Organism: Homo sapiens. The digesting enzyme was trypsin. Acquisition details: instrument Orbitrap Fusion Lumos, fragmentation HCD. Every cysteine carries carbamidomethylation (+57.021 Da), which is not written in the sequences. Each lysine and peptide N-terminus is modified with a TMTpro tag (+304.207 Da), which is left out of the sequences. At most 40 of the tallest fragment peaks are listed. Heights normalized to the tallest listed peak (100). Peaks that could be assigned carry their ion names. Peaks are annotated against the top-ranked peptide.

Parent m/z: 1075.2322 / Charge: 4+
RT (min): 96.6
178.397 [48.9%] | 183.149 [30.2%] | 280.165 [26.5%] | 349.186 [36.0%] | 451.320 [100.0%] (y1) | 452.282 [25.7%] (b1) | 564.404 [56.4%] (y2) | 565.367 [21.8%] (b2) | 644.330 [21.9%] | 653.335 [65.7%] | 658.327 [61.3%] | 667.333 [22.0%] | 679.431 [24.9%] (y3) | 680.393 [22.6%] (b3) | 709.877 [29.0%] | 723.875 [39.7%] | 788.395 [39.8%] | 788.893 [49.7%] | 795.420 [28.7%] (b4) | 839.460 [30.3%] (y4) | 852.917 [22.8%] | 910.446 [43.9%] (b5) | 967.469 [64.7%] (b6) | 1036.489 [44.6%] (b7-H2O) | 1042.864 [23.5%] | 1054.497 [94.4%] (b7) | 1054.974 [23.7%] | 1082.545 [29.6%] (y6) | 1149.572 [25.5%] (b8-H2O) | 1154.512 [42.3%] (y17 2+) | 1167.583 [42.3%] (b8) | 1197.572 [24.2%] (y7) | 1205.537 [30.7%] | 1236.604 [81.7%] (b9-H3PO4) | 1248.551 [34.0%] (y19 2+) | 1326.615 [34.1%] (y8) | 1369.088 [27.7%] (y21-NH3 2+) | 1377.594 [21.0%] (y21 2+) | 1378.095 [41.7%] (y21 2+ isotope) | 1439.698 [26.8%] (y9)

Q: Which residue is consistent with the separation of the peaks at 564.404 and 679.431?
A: The peaks are 115.027 apart, matching aspartate (D) with residue mass 115.027.

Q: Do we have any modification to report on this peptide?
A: Yes, it bears phosphorylation on S9.

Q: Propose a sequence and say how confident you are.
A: FLDDDGSIS(+79.97)PIEESTAEDEDATHLEDNECDIK
Confidence in the match: 0.98